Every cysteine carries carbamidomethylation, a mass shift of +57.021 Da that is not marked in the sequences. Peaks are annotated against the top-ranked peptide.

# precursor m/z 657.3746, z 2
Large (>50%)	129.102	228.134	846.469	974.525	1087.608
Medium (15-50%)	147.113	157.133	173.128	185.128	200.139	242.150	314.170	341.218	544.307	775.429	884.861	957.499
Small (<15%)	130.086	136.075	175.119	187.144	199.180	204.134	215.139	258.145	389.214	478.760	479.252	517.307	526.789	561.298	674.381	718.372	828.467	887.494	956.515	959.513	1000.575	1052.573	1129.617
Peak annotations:
m/z 147.113: y1+ +K
m/z 561.298: y4+ +REE
m/z 674.381: y5+ +L
m/z 775.429: y6+ +T
m/z 846.469: y7+ +A
m/z 974.525: y8+ +Q
m/z 1087.608: y9+ +L
m/z 544.307: y9++
m/z 129.102: y1-H2O+
m/z 130.086: y1-NH3+
m/z 258.145: y2-H2O+
m/z 956.515: y8-H2O+
m/z 957.499: y8-NH3+
m/z 478.760: y8-H2O++
m/z 479.252: y8-NH3++
m/z 187.144: int(TL-CO)
m/z 215.139: int(TL)
m/z 242.150: int(LQ)
Best hit: [Acetyl]-AILQATLREEK
How sure: near certain, 99%
Runners-up: none
Modifications: acetylation on the N-terminus; Monoisotopic mass: 1312.7351 Da; Precursor mass error: -0.3 ppm; Measured neutral mass: 1312.735 Da; Order not shown by the fragments: A1-I2, R8-E10

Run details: The origin of the sample is Homo sapiens. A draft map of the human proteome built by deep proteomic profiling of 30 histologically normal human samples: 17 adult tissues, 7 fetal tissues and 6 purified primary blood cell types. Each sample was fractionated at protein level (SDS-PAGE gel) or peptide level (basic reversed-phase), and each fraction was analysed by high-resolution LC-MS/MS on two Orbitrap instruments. Conditions of this sample: clinical group: histologically normal; time: fetal; material: testis; extract: basic reversed-phase peptide fractionation; method: basic reversed-phase fractionation, LTQ Orbitrap Elite; fraction: 05. The protein sample was treated with trypsin for digestion. Fragmentation technique: HCD.